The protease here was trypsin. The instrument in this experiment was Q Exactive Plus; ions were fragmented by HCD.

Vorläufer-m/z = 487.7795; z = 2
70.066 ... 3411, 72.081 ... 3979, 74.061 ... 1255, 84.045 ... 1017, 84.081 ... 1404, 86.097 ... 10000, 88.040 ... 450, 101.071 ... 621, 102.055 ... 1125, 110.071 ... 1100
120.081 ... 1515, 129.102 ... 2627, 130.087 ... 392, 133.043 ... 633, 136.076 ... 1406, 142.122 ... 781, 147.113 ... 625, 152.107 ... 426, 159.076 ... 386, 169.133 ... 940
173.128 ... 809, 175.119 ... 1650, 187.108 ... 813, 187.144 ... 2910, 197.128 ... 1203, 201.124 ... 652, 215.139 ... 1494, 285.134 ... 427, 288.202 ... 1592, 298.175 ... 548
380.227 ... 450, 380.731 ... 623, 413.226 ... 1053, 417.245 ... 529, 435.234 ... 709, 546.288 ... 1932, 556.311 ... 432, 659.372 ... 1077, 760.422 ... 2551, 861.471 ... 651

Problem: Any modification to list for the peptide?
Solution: The answer is no.

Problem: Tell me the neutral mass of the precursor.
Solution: From (m/z − 1.00728) × 2 we get 973.544 Da.

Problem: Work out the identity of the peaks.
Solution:
m/z 175.119: y1 +R
m/z 288.202: y2 +I
m/z 417.245: y3 +E
m/z 546.288: y4 +E
m/z 659.372: y5 +I
m/z 760.422: y6 +T
m/z 861.471: y7 +T
m/z 215.139: b2 +LT
m/z 197.128: b2-H2O
m/z 298.175: b3-H2O
m/z 187.144: a2
m/z 74.061: imm. T
m/z 84.045: imm. E-H2O
m/z 86.097: imm. L/I
m/z 102.055: imm. E

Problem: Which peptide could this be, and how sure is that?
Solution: LTTIEEIR
P(correct): 0.99
Other possibilities: n/a